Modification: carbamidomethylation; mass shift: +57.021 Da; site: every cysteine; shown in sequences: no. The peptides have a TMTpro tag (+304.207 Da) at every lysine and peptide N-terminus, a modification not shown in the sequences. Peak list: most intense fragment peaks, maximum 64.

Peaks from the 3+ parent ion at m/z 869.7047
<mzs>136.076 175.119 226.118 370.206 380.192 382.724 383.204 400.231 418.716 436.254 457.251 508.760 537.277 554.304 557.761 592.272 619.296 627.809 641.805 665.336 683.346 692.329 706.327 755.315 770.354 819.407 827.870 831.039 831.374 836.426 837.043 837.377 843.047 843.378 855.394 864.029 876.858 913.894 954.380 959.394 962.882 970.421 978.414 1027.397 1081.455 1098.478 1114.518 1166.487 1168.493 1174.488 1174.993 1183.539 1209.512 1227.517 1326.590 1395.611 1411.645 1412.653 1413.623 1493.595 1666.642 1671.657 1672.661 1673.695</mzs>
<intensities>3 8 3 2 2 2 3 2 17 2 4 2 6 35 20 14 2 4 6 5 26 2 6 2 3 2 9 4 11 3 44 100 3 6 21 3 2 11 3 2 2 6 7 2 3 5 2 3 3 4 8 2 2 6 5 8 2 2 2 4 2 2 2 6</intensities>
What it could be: {"MREDYDS(ph)VEQDGDEPGPQR": 0.99}
PTMs: phosphorylation on S7; Molecular formula: C97[13C]7H161N28[15N]2O44PS; Calculated mass: 2606.0917 Da; Explained intensity: 86%; Bonds covered: 13 of 18; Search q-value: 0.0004; Species: Homo sapiens; Precursor neutral mass: 2606.092 Da; Order not shown by the fragments: R2-D4, Y5-D6, G12-D13, P17-Q18
Matched peaks:
136.076	Imm-Y
175.119	y1
226.118	int. PQ
380.192	int. PGPQ
383.204	y3-NH3
400.231	y3
418.716	b4^2+
436.254	b1
457.251	y4
537.277	y5-NH3
554.304	y5
557.761	b6^2+
592.272	b7-H3PO4^2+
641.805	b8-H3PO4^2+
665.336	y6-H2O
683.346	y6
706.327	b9-H3PO4^2+
755.315	b9^2+
770.354	b10-H3PO4^2+
827.870	b11-H3PO4^2+
836.426	b4
837.043	precursor-H3PO4^3+
837.377	y8-H2O
855.394	y8
864.029	precursor-NH3^3+
876.858	b11^2+
913.894	b13-H3PO4^2+
959.394	y17-H3PO4^2+
962.882	b13^2+
970.421	y9
978.414	b14-H3PO4^2+
1027.397	b14^2+
1081.455	y10-NH3
1098.478	y10
1114.518	b6
1183.539	b7-H3PO4
1209.512	y11-H2O
1227.517	y11
1326.590	y12
1395.611	y13-H3PO4
1411.645	b9-H3PO4
1412.653	b9-H3PO4 isotope
1493.595	y13
1673.695	y15-H3PO4

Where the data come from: The sample analysed here came from Homo sapiens. Sample conditions: run type: fraction series; extract: Fe-NTA phosphopeptide enrichment; fraction: 17. Proteolysis: trypsin. Instrument = Orbitrap Ascend; fragmentation = HCD.